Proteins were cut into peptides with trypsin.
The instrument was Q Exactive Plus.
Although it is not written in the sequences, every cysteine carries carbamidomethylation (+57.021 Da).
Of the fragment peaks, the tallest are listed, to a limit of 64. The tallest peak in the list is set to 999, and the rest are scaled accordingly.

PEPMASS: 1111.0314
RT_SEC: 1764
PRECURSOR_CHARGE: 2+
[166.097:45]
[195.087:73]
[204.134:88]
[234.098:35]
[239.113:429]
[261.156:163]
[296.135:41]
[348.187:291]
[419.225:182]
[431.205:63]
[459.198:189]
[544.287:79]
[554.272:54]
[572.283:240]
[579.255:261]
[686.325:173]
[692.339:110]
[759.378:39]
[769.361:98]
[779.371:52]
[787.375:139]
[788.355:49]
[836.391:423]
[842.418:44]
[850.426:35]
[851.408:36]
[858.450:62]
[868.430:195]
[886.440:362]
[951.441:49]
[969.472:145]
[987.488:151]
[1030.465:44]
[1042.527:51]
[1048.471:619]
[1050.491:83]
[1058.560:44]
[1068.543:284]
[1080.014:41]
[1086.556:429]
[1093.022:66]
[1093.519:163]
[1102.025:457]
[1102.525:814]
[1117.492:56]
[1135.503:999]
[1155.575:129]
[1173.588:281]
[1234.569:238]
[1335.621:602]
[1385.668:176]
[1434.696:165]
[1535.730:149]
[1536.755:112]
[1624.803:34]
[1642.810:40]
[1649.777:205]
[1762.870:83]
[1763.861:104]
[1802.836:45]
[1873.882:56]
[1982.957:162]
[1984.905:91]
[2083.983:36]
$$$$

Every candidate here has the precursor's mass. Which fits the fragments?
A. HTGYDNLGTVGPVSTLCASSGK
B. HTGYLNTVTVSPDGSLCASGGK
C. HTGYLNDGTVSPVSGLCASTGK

The answer is B. Matched b and y ions by option: 7 for A, 32 for B and 11 for C.

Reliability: 99%
Fragment assignments:
* 204.134 = y(2)
* 239.113 = b(2)
* 261.156 = y(3)
* 296.135 = b(3)
* 348.187 = y(4)
* 419.225 = y(5)
* 431.205 = a(4)
* 459.198 = b(4)
* 544.287 = a(5)
* 554.272 = b(5)-H2O
* 572.283 = b(5)
* 579.255 = y(6)
* 686.325 = b(6)
* 692.339 = y(7)
* 759.378 = a(7)
* 769.361 = b(7)-H2O
* 779.371 = y(8)
* 787.375 = b(7)
* 836.391 = y(9)
* 858.450 = a(8)
* 868.430 = b(8)-H2O
* 886.440 = b(8)
* 969.472 = b(9)-H2O
* 987.488 = b(9)
* 1030.465 = y(11)-H2O
* 1048.471 = y(11)
* 1058.560 = a(10)
* 1068.543 = b(10)-H2O
* 1086.556 = b(10)
* 1102.025 = prec-H2O^2
* 1102.525 = prec-NH3^2
* 1117.492 = y(12)-H2O
* 1135.503 = y(12)
* 1155.575 = b(11)-H2O
* 1173.588 = b(11)
* 1234.569 = y(13)
* 1335.621 = y(14)
* 1385.668 = b(13)
* 1434.696 = y(15)
* 1535.730 = y(16)
* 1624.803 = b(16)-H2O
* 1642.810 = b(16)
* 1649.777 = y(17)
* 1762.870 = y(18)
* 1763.861 = y(18) iso1
* 1802.836 = b(17)
* 1873.882 = b(18)
* 1982.957 = y(20)
* 2083.983 = y(21)